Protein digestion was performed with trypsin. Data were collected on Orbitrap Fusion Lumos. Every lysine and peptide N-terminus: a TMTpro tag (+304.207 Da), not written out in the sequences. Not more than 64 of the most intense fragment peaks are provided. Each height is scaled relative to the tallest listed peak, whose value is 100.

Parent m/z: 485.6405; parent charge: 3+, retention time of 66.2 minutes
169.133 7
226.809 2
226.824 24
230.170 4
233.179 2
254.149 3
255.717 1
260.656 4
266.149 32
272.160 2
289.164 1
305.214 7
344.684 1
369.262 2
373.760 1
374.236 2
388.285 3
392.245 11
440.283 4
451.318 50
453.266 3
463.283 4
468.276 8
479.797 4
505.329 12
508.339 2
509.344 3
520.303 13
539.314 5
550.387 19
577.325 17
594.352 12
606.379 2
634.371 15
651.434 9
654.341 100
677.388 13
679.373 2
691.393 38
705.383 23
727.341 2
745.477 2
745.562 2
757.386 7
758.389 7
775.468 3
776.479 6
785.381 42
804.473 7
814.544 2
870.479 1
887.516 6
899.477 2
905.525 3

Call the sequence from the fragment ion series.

Precursor record: m/z 485.6405 | charge 3+ | neutral mass 1453.900 Da.

y ions, from the C-terminus, starting at water plus a proton (19.018):
y1 451.318: +432.300 = K(+304.21)
y2 550.387: +99.069 = V
y3 651.434: +101.047 = T
From: last y ion; to: whole peptide (MH+); difference: 803.47 = a gap, left open

b fragments, read from the N-terminus, starting with one proton (1.007):
b1 392.245: +391.238 = S with the terminal +304.21
b2 505.329: +113.084 = L/I
b3 634.371: +129.042 = E
b4 691.393: +57.022 = G
b5 804.473: +113.080 = L/I
b6 905.525: +101.052 = T
The gap from the last b ion to the whole peptide (MH+, less water) is 531.37, which corresponds to a gap consistent with K(+304.21) + V

Assigned peptide SLEGLTVK, theoretical mass 1453.900 Da. The ladders do not distinguish L from I.

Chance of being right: 0.99
Assigned peaks: 451.318: y1 | 691.393: b4 | 550.387: y2 | 634.371: b3 | 505.329: b2 | 392.245: b1 | 651.434: y3 | 305.214: intact tag | 804.473: b5 | 776.479: a5 | 887.516: b6-H2O | 905.525: b6 | 254.149: internal GLT-H2O | 606.379: a3 | 272.160: internal GLT | 373.760: y4-H2O++